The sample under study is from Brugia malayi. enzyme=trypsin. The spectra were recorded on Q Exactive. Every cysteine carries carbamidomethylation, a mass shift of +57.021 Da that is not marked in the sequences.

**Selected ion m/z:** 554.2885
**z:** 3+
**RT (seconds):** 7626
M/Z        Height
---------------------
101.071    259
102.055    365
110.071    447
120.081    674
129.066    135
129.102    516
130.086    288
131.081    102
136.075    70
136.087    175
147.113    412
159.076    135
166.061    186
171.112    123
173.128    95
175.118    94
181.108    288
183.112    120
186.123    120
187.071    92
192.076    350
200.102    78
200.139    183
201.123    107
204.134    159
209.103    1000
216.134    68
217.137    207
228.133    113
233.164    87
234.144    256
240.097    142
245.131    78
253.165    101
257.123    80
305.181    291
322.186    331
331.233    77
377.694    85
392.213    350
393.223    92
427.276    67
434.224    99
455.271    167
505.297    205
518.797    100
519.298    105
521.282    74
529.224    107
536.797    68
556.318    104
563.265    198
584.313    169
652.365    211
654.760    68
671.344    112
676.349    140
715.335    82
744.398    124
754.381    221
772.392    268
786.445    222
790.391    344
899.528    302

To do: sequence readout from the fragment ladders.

The precursor sits at m/z 554.2885 with charge 3+, so the neutral mass is 1659.844 Da.

y fragments, read from the C-terminus, starting with one water and one proton (19.018):
y1 147.113: +128.095 = K
y2 204.134: +57.021 = G
y3 305.181: +101.047 = T
y4 434.224: +129.043 = E
y5 563.265: +129.041 = E
y6 676.349: +113.084 = L/I
y7 790.391: +114.042 = N
Last y -> MH+ (whole peptide): 870.46 = a stretch that the mass alone does not identify

The b ions, taken from the N-terminus, build up from a proton (1.007):
b? 455.271: +454.264 = a stretch that the mass alone does not identify
b? 584.313: +129.042 = E
b? 671.344: +87.031 = S
b? 772.392: +101.048 = T

From b 772.392, y 790.391 and the neutral mass: 99.08 = V

That gives [gap 454.264]ESTVNLEETGK; these steps do not settle the rest. L = Leu or Ile.

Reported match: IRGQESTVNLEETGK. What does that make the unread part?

The gap of 454.264 is IRGQ, calculated 454.265.
Its calculated mass is 1659.843 Da, and the precursor gives 1659.844.

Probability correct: 99%
Peak annotations:
| m/z | ion |
|---|---|
| 101.071 | imm(Q) |
| 102.055 | imm(E) |
| 129.102 | y1-H2O |
| 130.086 | y1-NH3 |
| 147.113 | y1 |
| 186.123 | y2-H2O |
| 204.134 | y2 |
| 209.103 | y4-NH3^2+ |
| 253.165 | b2-NH3 |
| 305.181 | y3 |
| 377.694 | b7-H2O^2+ |
| 427.276 | a4 |
| 434.224 | y4 |
| 455.271 | b4 |
| 556.318 | a5 |
| 563.265 | y5 |
| 584.313 | b5 |
| 671.344 | b6 |
| 676.349 | y6 |
| 744.398 | a7 |
| 754.381 | b7-H2O |
| 772.392 | b7 |
| 790.391 | y7 |
Likely also present: AHLAQQQAIK, 2+, precursor 554.32. Ions: b3 322.186, y3 331.233, b4 393.223, b5 521.282, y7 786.445, y8 899.528